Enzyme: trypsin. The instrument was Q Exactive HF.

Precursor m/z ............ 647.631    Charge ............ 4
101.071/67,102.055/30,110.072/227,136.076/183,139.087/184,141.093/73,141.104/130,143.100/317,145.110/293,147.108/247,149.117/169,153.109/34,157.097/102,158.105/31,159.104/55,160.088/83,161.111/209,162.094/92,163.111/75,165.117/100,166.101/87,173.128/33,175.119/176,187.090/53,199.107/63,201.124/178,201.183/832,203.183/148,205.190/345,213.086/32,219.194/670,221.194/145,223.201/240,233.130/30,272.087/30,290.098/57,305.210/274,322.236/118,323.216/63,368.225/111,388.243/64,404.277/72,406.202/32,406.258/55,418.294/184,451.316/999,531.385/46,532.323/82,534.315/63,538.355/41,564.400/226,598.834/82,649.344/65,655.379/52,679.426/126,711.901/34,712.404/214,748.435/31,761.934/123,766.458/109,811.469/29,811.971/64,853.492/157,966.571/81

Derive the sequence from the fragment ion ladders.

From precursor m/z 647.631 and charge 4+, the neutral mass comes to 2586.495 Da.

y series, C-terminal end first, starting from the mass of water plus a proton (19.018):
y1 451.316: +432.298 = K(+304.21)
y2 564.400: +113.084 = L/I
y3 679.426: +115.026 = D
y4 766.458: +87.032 = S
y5 853.492: +87.034 = S
y6 966.571: +113.079 = L/I
Subtract the last y ion from the whole peptide (MH+): 1620.93 = an open gap

From the N-terminus, the b series, with one proton (1.007) as its origin:
b1 406.258: +405.251 = T with the terminal +304.21
b2 534.315: +128.057 = Q
b3 649.344: +115.029 = D

Between the cleavages of b 649.344 and y 966.571, by the precursor mass: 972.59 = an open gap

Putting the steps together: [iTRAQ8plex]-TQD(972.59 Da)LSSDLK[iTRAQ8plex]. This is not a full sequence. Leu and Ile weigh the same, so both are written L.

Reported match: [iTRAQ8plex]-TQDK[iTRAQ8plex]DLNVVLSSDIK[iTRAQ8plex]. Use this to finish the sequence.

Gap 972.59 -> K[iTRAQ8plex]DLNVV (972.591)
The whole peptide comes to 2586.500 Da, against 2586.495 measured.

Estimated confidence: 0.99
Fragment assignments: immonium Q = 101.071, internal-SSD-18 = 272.087, internal-SSD = 290.098, intact tag = 305.210, b1 = 406.258, y1 = 451.316, b4-18^2+ = 532.323, b2 = 534.315, y2 = 564.400, b5^2+ = 598.834, b3 = 649.344, b6^2+ = 655.379, y3 = 679.426, b7^2+ = 712.404, b8^2+ = 761.934, y4 = 766.458, b9^2+ = 811.469, y5 = 853.492, y6 = 966.571